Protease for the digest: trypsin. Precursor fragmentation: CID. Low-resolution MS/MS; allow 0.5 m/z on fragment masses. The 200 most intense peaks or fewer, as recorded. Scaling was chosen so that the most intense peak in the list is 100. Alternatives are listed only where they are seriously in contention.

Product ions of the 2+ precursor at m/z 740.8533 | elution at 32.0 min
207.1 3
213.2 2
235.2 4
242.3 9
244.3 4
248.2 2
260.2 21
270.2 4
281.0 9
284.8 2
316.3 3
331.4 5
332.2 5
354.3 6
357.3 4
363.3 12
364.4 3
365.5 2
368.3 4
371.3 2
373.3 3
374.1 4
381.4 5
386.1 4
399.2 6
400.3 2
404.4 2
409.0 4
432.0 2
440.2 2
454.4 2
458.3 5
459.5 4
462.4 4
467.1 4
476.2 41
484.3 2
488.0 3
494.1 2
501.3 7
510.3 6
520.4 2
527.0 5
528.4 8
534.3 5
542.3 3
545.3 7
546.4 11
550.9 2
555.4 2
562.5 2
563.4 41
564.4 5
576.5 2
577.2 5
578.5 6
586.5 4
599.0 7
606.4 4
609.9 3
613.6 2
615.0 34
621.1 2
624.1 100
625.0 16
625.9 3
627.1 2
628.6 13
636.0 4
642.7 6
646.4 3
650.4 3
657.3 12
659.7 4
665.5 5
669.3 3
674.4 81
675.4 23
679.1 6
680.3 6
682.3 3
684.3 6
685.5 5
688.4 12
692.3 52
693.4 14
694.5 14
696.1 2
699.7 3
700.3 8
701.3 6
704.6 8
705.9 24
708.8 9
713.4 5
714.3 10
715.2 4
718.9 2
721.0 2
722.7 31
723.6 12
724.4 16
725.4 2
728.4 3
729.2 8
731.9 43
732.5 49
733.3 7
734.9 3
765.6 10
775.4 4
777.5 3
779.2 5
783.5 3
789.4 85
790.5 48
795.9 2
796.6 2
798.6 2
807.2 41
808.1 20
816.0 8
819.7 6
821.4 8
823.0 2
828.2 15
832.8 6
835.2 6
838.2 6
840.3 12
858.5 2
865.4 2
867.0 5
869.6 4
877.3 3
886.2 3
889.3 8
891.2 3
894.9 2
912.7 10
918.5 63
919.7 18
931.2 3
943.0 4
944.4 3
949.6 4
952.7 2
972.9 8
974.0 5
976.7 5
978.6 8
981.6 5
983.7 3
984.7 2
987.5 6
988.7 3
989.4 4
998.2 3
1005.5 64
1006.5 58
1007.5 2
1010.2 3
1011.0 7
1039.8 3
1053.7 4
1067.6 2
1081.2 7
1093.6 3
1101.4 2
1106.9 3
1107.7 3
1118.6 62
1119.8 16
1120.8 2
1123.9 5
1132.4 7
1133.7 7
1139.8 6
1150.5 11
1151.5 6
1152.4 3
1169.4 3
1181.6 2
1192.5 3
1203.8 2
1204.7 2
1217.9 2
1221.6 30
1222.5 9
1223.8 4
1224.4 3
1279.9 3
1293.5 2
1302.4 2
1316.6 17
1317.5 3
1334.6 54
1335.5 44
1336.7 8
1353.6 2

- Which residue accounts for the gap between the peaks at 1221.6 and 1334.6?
  The observed gap, 113.0, agrees with the residue mass of leucine or isoleucine (L/I), 113.1.

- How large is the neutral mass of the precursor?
  Multiplying (m/z − 1.00728) by 2 gives a neutral mass of 1479.692 Da.

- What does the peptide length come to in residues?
  Length: 13 residues.

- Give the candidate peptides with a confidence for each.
  SFQLSEDPDMALK
Probability: 99%

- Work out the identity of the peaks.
  260.2 = y2, 331.4 = y3, 462.4 = y4, 577.2 = y5, 674.4 = y6, 789.4 = y7, 918.5 = y8, 1005.5 = y9, 1118.6 = y10, 624.1 = y11(2+), 235.2 = b2, 363.3 = b3, 476.2 = b4, 563.4 = b5, 692.3 = b6, 807.2 = b7, 1150.5 = b10, 1221.6 = b11, 1334.6 = b12, 242.3 = y2-H2O, 657.3 = y6-NH3, 987.5 = y9-H2O, 688.4 = y12-H2O(2+), 458.3 = b4-H2O, 545.3 = b5-H2O, 546.4 = b5-NH3, 1316.6 = b12-H2O, 207.1 = a2, 731.9 = precursor-H2O(2+), 364.4 = b3 isotope, 564.4 = b5 isotope, 693.4 = b6 isotope, 790.5 = y7 isotope, 808.1 = b7 isotope, 919.7 = y8 isotope, 988.7 = y9-H2O isotope, 1119.8 = y10 isotope, 1151.5 = b10 isotope, 1222.5 = b11 isotope, 1317.5 = b12-H2O isotope, 1335.5 = b12 isotope

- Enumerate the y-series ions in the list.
  y2, y3, y4, y5, y6, y7, y8, y9, y10 and y11.

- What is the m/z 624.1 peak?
  At m/z 624.1 the ion is y11(2+), which denotes the last 11 residues (QLSEDPDMALK), charge 2+.